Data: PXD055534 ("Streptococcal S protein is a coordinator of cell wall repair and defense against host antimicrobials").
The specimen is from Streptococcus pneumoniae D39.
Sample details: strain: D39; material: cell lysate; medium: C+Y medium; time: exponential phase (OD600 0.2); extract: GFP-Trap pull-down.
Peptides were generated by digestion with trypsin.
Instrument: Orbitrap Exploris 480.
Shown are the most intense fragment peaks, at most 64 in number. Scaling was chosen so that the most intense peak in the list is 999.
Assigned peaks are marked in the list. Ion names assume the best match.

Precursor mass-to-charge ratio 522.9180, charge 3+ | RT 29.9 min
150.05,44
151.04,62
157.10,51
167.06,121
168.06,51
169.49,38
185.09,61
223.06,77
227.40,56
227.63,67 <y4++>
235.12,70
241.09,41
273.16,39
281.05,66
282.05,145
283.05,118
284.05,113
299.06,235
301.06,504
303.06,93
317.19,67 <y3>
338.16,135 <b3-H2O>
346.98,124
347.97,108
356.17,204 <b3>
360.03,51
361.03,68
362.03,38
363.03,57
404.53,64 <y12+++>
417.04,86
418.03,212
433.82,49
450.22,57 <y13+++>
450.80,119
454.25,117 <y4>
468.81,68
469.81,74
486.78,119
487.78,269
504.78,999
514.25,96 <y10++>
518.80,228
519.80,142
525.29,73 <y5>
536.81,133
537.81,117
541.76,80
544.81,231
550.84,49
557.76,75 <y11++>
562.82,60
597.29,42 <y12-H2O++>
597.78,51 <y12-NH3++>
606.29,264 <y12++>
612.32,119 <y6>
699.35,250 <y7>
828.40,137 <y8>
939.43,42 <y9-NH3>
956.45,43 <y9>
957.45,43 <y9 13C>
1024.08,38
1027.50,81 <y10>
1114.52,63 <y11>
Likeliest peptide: AFHPSAQESSAHAAR, 99%
Mods: none
Elemental formula: C66H99N23O22
Precursor error: -0.8 ppm
Bond coverage: 11 of 14
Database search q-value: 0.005
Species: Streptococcus pneumoniae
Precursor neutral mass: 1565.732 Da